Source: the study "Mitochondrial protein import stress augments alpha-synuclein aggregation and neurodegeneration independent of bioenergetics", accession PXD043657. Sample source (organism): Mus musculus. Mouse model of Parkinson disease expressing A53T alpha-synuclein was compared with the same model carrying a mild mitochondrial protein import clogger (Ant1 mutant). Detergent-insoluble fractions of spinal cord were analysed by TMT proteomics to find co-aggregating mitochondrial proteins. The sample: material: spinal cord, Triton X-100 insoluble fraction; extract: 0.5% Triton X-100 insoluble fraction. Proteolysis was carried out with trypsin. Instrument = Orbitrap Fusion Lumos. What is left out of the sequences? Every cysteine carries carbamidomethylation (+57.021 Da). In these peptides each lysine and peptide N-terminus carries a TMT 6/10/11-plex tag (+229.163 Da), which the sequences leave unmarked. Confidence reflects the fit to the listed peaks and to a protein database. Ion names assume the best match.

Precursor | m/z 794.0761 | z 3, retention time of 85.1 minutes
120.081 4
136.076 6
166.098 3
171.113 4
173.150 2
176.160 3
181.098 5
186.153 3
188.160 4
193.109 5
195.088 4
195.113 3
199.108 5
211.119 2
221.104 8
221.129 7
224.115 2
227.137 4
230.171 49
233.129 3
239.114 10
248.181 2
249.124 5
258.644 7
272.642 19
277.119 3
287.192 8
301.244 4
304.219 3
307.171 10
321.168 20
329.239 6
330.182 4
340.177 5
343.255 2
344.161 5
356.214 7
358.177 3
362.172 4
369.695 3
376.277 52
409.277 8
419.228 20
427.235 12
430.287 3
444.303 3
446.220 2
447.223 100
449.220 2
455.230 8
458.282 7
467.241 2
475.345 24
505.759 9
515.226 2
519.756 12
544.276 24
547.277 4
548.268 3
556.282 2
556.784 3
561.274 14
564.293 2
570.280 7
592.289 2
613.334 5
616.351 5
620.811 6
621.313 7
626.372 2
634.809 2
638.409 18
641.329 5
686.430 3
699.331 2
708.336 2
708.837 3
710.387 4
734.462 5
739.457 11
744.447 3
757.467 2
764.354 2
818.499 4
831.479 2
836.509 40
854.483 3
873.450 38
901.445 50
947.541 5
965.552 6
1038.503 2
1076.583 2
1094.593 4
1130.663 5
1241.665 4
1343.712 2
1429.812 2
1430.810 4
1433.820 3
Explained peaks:
y1 376.28
y2 475.35
y3 638.41
y4 739.46
y5 836.51
y6 965.55
y7 1094.59
y8 1241.67
b1 287.19
b2 447.22
b3 544.28
b4 641.33
b6 901.45
b7 1038.50
b7 2+ 519.76
b8 2+ 570.28
b10 2+ 708.34
y5-H2O 818.50
y6-H2O 947.54
y7-H2O 1076.58
b8-H2O 2+ 561.27
b9-H2O 2+ 634.81
b10-H2O 2+ 699.33
a2 419.23
a4 613.33
a6 873.45
internal-PT-CO 171.11
internal-PT-H2O 181.10
internal-PP 195.11
internal-PT 199.11
internal-HT-CO 211.12
internal-HT-H2O 221.10
internal-TF-CO 221.13
internal-HT 239.11
internal-TF 249.12
internal-FE 277.12
internal-PTY-H2O 344.16
internal-PPY 358.18
internal-PTY 362.17
internal-PPPY 455.23
internal-HTFE 515.23
internal-PPPYH 592.29
immonium F 120.08
immonium Y 136.08
cleaved tag 230.17
b10 2+ 13C 708.84
What it could be:
* GCPPPYHTFEEPTYVK: almost certain
Modified residues: only the fixed ones; Formula: C105[13C]8H164N22[15N]2O30S; Error: +3.8 ppm; Intensity explained: 71%; Bonds covered: 14 of 15; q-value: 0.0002; Neutral mass: 2379.206 Da; Termini: one end was not made by the enzyme